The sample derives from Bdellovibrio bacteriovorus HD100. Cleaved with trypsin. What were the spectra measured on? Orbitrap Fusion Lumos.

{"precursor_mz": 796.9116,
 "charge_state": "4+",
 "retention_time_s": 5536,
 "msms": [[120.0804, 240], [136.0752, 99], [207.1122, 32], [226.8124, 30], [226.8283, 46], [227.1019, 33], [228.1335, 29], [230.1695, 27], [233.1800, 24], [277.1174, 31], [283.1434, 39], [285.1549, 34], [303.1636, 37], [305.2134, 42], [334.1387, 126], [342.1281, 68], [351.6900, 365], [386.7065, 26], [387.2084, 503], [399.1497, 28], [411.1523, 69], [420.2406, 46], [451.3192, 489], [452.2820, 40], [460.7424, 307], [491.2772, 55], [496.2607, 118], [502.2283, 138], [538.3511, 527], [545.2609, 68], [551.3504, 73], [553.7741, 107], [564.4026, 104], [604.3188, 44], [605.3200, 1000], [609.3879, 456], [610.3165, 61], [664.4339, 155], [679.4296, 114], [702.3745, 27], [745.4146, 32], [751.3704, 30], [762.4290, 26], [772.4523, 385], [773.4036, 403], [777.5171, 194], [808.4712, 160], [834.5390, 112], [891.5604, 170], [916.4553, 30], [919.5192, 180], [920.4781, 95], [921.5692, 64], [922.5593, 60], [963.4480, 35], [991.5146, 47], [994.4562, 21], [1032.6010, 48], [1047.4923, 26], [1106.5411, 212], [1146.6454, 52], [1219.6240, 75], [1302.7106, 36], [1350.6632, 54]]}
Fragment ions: 451.3192 (y1) | 538.3511 (y2) | 609.3879 (y3) | 772.4523 (y4) | 919.5192 (y5) | 1032.6010 (y6) | 1146.6454 (y7) | 420.2406 (b1) | 491.2772 (b2) | 605.3200 (b3) | 702.3745 (b4) | 773.4036 (b5) | 920.4781 (b6) | 991.5146 (b7) | 1106.5411 (b8) | 1219.6240 (b9) | 1350.6632 (b10) | 745.4146 (a5) | 228.1335 (int(LN)) | 277.1174 (int(FE)) | 285.1549 (int(NGL)) | 334.1387 (int(FAD)) | 502.2283 (int(PAFAD)) | 120.0804 (Imm-F) | 136.0752 (Imm-Y) | 305.2134 (whole tag)
Top hit: (tmtpro)-DANPAFADLMFEQNGLNLFYASK(tmtpro)
How sure: 0.99
Mods: a TMTpro tag on the N-terminus and a TMTpro tag on K23
Elemental formula: C133[13C]14H220N30[15N]4O42S
Theoretical neutral mass: 3183.6196 Da
Intensity explained: 59%
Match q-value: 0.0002
Source protein: Major outer membrane protein (Bd0427, Q6MQN4)
Residues: 102-124
Organism: Bdellovibrio bacteriovorus
Order not fixed by the main ion series: F11-L16
Probable second peptide in the scan: (tmtpro)-FVLLGGPEDSFIEDIK(tmtpro), charge 3, m/z 796.45; its peaks: 551.3504 (b2) | 564.4026 (y2) | 664.4339 (b3) | 679.4296 (y3) | 777.5171 (b4) | 808.4712 (y4) | 834.5390 (b5) | 891.5604 (b6)